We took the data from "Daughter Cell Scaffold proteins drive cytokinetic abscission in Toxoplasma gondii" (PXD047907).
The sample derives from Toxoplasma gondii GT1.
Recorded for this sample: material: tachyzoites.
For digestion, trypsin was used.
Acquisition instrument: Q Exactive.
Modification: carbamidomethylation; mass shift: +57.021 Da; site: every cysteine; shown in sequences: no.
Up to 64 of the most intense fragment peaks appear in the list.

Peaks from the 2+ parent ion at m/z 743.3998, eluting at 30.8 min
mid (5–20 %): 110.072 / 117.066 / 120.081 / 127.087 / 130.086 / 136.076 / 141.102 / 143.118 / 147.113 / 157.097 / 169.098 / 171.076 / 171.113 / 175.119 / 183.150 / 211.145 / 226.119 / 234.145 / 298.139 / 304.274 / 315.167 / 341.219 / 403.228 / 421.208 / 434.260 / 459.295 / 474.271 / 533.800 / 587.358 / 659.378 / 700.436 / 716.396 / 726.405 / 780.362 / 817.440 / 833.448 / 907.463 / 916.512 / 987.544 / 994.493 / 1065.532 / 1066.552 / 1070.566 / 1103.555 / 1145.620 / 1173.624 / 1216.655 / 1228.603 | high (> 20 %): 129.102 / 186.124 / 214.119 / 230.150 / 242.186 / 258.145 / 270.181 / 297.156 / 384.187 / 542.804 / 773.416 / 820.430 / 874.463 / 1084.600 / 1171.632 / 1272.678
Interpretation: NVTSPLTGGPQSLSK 99%
PTMs: none; Elemental formula: C63H108N18O23; Share of listed intensity explained: 56%; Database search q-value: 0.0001
Matched peaks: y1 (147.11) | y2 (234.15) | y4 (434.26) | y6 (659.38) | y7 (716.40) | y8 (773.42) | y9 (874.46) | y10 (987.54) | y11 (1084.60) | y11++ (542.80) | y12 (1171.63) | y13 (1272.68) | b2 (214.12) | b3 (315.17) | y1-H2O (129.10) | y1-NH3 (130.09) | y11-H2O++ (533.80) | b3-H2O (297.16) | b3-NH3 (298.14) | b4-H2O (384.19) | a2 (186.12) | internal PL-CO (183.15) | internal PL (211.15) | internal PQ (226.12)